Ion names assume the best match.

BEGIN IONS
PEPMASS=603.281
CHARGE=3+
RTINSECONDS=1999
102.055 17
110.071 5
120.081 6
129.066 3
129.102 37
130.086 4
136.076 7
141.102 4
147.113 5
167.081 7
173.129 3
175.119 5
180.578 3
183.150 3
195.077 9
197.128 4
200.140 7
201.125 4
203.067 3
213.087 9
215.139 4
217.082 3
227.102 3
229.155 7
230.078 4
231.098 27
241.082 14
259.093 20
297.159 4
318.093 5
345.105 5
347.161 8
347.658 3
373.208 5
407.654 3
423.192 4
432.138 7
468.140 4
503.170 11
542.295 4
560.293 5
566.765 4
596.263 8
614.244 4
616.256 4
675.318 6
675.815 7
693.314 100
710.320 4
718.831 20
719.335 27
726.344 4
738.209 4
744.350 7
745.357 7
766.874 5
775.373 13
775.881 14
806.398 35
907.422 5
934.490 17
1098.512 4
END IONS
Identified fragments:
m/z 175.119: y1
m/z 596.263: y5
m/z 693.314: y6
m/z 347.161: y6(2+)
m/z 806.398: y7
m/z 934.490: y8
m/z 560.293: y10(2+)
m/z 675.318: y12(2+)
m/z 718.831: y13(2+)
m/z 775.373: y14(2+)
m/z 259.093: b2
m/z 710.320: y13-NH3(2+)
m/z 766.874: y14-NH3(2+)
m/z 241.082: b2-H2O
m/z 1098.512: b10-NH3
m/z 102.055: a1
m/z 231.098: a2
m/z 173.129: int. IS-CO
m/z 200.140: int. AK
m/z 201.125: int. IS
m/z 203.067: int. SD
m/z 230.078: int. DN
m/z 318.093: int. SDD
m/z 345.105: int. DDN
m/z 432.138: int. SDDN
m/z 120.081: imm F
m/z 675.815: y12(2+) iso1
m/z 719.335: y13(2+) iso1
m/z 775.881: y14(2+) iso1
Call: EEISDDNAKLPCFNGR
Chance of being right: 99%
Next best: none found
Chemical formula: C75H118N22O28S
Calculated mass: 1806.8207 Da
Protein: Segment polarity protein dishevelled homolog DVL-3 (DVL3, Q92997)
Organism: Homo sapiens
Order not shown by the fragments: N7-A8, C12-G15

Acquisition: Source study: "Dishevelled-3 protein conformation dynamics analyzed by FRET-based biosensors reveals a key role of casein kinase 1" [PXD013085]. The sample originates from Homo sapiens. The study examines how casein kinase 1 epsilon (CK1ε) controls the conformation of Dishevelled-3 (DVL3) in the Wnt pathway. For mass spectrometry, FLAG-DVL3 was overexpressed in HEK293 cells with or without the studied kinase, immunoprecipitated and gel-separated, and the DVL3 band was analysed for protein identification and phosphosites. The sample: strain: HEK293; material: immunoprecipitated FLAG-DVL3 gel band from cells; genotype: FLAG-DVL3 overexpression; extract: TiO2 phosphopeptide enrichment; method: nanoLC-MS/MS DDA HCD, 65 min gradient. The peptides come from proteins digested with trypsin. Precursor fragmentation: HCD.